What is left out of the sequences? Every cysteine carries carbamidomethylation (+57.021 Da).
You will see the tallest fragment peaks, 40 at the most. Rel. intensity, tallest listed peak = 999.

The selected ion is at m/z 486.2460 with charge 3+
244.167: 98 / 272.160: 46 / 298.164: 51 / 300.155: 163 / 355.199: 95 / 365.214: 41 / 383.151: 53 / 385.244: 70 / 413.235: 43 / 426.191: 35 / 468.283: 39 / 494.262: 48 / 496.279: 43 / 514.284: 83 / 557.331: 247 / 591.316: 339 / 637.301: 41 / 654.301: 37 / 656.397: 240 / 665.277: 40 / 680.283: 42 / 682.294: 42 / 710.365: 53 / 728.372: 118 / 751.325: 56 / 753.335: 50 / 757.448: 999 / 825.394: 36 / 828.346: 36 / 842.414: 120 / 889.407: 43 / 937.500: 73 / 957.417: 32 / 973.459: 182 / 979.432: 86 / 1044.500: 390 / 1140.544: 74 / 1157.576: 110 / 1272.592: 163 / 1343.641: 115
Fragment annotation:
  1044.500 y9
  591.316 y5
  973.459 y8
  1272.592 y11
  300.155 b3
  842.414 y7
  728.372 y6
  1343.641 y12
  1157.576 y10
  1140.544 y10-NH3
  385.244 a4
  710.365 y6-H2O
  383.151 int(MNH)
  494.262 y4
  272.160 a3
  413.235 b4
  365.214 y3
  825.394 y7-NH3
Candidate: LADLAMNHPEAFK
P(correct): 99%
Molecular formula: C65H101N17O19S | Theoretical neutral mass: 1455.7180 Da | Precursor error: -1.3 ppm | Share of listed intensity explained: 46% | Bond coverage: 10 of 12 | Protein's organism: Flavobacterium johnsoniae | Measured neutral mass: 1455.716 Da | Peptide ends: one end was not made by the enzyme | Order not fixed by the main ion series: A11-K13

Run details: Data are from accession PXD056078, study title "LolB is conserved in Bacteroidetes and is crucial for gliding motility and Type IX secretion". The sample was taken from Flavobacterium johnsoniae. The protease here was trypsin. Tandem mass spectra were obtained on timsTOF Pro.